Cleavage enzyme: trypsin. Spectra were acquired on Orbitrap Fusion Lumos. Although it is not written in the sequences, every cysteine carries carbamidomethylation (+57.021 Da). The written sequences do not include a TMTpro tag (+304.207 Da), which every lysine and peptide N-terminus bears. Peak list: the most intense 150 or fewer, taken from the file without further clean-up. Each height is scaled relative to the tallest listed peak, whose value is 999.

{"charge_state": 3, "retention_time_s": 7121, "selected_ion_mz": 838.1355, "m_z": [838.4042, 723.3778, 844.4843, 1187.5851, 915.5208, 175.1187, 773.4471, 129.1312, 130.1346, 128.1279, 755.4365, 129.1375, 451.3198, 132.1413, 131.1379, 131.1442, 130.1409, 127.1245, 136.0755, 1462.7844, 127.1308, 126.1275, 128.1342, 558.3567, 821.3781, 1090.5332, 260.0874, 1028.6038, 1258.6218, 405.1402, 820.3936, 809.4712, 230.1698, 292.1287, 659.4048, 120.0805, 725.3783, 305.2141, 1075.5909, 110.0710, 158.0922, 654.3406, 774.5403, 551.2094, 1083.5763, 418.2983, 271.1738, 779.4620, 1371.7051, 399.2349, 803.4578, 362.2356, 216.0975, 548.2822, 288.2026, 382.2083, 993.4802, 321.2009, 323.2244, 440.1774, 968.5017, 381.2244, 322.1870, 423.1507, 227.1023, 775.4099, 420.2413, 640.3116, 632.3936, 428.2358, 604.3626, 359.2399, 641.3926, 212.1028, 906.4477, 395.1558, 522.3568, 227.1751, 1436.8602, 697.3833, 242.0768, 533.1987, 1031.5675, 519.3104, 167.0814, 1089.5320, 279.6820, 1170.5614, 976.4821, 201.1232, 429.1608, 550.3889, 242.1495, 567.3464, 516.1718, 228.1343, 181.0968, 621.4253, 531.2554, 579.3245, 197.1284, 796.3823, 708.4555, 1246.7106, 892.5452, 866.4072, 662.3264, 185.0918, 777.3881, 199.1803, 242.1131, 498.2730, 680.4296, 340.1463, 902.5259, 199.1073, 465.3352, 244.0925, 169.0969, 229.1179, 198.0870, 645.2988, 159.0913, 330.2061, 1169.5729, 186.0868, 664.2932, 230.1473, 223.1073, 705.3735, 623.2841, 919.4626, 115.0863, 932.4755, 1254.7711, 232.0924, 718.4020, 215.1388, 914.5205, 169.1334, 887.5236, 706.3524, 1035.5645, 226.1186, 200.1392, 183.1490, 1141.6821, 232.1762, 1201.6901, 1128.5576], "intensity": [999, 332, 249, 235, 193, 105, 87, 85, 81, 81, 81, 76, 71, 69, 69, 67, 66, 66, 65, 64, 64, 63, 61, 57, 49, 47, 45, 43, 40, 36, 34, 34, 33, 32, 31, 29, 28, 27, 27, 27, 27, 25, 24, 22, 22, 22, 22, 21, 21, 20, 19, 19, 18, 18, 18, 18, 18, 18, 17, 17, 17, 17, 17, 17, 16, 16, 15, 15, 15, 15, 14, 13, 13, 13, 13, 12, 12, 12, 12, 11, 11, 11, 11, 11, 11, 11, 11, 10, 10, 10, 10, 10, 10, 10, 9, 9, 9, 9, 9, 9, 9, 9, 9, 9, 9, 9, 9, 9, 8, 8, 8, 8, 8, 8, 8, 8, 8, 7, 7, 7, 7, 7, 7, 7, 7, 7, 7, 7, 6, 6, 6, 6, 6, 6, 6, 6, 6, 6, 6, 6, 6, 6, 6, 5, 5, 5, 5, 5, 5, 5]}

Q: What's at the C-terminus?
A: Arginine [R].

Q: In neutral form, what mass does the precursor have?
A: The expression (m/z − 1.00728) × 3 evaluates to 2511.385 Da.

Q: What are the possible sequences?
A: GPVTNAAIILAPPSMLNPEFR
Match confidence: 99%
Close rivals: none

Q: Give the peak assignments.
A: 120.0805 immonium F, 126.1275 reporter, 127.1245 reporter, 127.1308 reporter, 128.1279 reporter, 128.1342 reporter, 129.1312 reporter, 129.1375 reporter, 130.1346 reporter, 130.1409 reporter, 131.1379 reporter, 131.1442 reporter, 132.1413 reporter, 158.0922 y1-NH3, 167.0814 PS-H2O internal, 169.0969 AP internal, 169.1334 PV-CO internal, 175.1187 y1, 185.0918 PS internal, 186.0868 NA internal, 197.1284 PV internal, 198.0870 TN-H2O internal, 199.1073 PE-CO internal, 199.1803 II-CO internal, 200.1392 LN-CO internal, 201.1232 VT internal, 212.1028 NP internal, 216.0975 TN internal, 226.1186 y3++, 227.1023 PE internal, 227.1751 II internal, 228.1343 LN internal, 305.2141 whole tag, 322.1870 y2, 362.2356 b1, 531.2554 y4-NH3, 548.2822 y4, 558.3567 b3, 640.3116 PPSMLN internal, 641.3926 b4-H2O, 645.2988 y5-NH3, 659.4048 b4, 662.3264 y5, 755.4365 b5-H2O, 773.4471 b5, 775.4099 y6, 844.4843 b6, 887.5236 a7, 906.4477 y7, 915.5208 b7, 993.4802 y8, 1028.6038 b8, 1090.5332 y9, 1141.6821 b9, 1169.5729 y10-H2O, 1170.5614 y10-NH3, 1187.5851 y10, 1254.7711 b10, 1258.6218 y11, 1371.7051 y12